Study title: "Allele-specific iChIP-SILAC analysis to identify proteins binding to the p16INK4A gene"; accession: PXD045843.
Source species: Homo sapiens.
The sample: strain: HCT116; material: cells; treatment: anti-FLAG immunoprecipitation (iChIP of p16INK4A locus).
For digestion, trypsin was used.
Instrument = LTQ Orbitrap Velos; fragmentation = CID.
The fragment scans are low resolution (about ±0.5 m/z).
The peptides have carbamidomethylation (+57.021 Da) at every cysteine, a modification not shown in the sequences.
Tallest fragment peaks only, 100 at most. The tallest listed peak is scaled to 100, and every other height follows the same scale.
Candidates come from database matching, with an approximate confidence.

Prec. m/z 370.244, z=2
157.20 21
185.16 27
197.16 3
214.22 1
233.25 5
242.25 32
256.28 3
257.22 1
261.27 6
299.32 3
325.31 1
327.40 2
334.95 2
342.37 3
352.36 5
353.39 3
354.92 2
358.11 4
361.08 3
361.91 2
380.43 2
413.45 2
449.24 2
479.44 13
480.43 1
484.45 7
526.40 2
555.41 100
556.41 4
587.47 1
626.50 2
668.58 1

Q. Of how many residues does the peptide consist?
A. It contains 7 residues.

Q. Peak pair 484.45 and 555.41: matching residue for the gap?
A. The distance between the peaks is 70.96, which fits the residue mass of alanine (A), 71.04.

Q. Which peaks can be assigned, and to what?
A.
y4: 484.45
y5: 555.41
y6^2+: 334.95
b2: 185.16
b3: 256.28
b6: 587.47
a2: 157.20
a4: 299.32
y5 M+1: 556.41

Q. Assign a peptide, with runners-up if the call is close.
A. ALAAFLK(+6)
Assignment confidence: high, 99%

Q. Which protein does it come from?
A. Small ribosomal subunit protein eS19 (RPS19, P39019), residues 17 to 23.

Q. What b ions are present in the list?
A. b2, b3 and b6.